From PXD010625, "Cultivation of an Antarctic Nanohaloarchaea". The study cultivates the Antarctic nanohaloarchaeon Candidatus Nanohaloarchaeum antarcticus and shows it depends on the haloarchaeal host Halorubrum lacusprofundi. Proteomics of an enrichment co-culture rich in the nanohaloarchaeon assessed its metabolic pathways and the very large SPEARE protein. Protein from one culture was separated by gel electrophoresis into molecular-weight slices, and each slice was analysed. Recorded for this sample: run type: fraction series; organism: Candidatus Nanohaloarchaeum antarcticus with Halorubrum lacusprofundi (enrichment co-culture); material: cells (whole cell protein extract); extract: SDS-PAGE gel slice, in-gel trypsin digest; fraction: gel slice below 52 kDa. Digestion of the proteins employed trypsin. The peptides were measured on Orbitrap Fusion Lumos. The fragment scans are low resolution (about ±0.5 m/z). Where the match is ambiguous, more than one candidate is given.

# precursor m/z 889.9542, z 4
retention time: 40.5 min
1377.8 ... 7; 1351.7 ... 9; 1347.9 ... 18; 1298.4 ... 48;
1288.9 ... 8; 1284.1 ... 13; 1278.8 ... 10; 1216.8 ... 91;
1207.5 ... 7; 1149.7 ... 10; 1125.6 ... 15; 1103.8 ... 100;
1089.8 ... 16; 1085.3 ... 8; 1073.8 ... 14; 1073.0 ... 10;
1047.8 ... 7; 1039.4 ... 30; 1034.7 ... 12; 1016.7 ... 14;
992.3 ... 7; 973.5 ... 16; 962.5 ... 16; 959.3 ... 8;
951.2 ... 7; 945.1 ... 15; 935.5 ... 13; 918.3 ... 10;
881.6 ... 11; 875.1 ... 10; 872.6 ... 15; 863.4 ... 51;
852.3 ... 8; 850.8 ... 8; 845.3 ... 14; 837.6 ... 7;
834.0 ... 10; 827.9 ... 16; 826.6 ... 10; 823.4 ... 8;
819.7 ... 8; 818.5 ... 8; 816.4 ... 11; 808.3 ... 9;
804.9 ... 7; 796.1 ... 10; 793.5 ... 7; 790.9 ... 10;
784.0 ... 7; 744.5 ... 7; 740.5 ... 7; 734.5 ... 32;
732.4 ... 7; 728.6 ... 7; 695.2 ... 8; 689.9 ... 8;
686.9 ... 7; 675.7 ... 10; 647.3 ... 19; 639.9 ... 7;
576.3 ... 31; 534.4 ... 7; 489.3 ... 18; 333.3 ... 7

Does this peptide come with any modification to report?
No, there is none to report.

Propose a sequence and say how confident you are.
{"VVVVHGGSTVVDEVIERLGMEPEYVESASGVTGR": 0.99}

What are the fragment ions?
333.3 y_3; 489.3 y_5; 534.4 b_5; 576.3 y_6; 639.9 b_13(2+); 647.3 y_7; 734.5 y_8; 818.5 b_9-H2O; 845.3 y_9-H2O; 863.4 y_9; 875.1 y_24(3+); 935.5 b_10; 945.1 b_18(2+); 962.5 y_10; 973.5 b_19(2+); 1016.7 b_11-H2O; 1034.7 b_11; 1039.4 b_20(2+); 1103.8 b_21(2+); 1125.6 y_11; 1149.7 b_12; 1216.8 b_23(2+); 1278.8 b_13; 1298.4 b_24(2+); 1347.9 b_25(2+); 1351.7 y_13; 1377.8 b_14

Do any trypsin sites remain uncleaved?
The enzyme failed to cut after R17, giving a count of 1.